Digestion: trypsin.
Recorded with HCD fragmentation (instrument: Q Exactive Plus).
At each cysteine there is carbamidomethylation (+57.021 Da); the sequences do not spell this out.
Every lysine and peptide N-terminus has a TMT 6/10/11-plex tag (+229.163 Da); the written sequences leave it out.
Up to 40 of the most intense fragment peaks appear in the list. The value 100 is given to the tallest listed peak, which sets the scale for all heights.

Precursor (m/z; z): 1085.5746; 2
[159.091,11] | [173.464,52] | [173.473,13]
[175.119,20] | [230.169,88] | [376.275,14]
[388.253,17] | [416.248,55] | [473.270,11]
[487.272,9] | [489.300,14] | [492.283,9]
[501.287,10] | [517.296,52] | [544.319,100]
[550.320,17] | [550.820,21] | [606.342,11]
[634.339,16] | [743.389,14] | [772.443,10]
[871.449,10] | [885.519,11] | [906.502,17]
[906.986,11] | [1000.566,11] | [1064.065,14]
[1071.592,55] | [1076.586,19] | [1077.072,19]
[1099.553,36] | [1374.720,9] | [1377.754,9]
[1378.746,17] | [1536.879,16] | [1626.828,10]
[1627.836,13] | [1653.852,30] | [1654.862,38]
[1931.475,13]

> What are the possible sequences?
WTPEQLDWIIDGNVVR [high, 99%]

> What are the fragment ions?
immonium W = 159.09, y1 = 175.12, cleaved tag = 230.17, a1 = 388.25, b1 = 416.25, a2 = 489.30, b2 = 517.30, y5 = 544.32, b4 = 743.39, b5 = 871.45, y8 = 885.52, y9 = 1071.59, p-NH3++ = 1077.07, b7 = 1099.55, b11 = 1626.83, b11 isotope = 1627.84, y14 = 1653.85, y14 isotope = 1654.86